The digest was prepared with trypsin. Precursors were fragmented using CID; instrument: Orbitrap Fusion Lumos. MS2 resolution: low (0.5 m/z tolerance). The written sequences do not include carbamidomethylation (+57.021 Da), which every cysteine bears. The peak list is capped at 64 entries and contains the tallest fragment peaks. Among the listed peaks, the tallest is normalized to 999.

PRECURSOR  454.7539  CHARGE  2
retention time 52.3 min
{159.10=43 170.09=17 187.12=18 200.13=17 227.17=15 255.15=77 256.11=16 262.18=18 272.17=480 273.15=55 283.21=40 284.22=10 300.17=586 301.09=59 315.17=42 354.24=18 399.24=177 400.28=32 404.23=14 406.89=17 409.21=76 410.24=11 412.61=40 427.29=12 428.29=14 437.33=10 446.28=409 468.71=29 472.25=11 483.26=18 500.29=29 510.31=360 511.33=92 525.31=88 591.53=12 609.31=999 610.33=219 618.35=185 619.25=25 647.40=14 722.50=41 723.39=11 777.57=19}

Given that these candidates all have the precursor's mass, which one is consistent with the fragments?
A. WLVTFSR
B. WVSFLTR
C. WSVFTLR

WLVTFSR, listed as A.

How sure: near certain
Peak labels:
* 262.18 = y2
* 272.17 = a2
* 283.21 = b2-NH3
* 300.17 = b2
* 399.24 = b3
* 400.28 = b3 M+1
* 409.21 = y3
* 410.24 = y3 M+1
* 500.29 = b4
* 510.31 = y4
* 511.33 = y4 M+1
* 609.31 = y5
* 610.33 = y5 M+1
* 647.40 = b5
* 722.50 = y6
* 723.39 = y6 M+1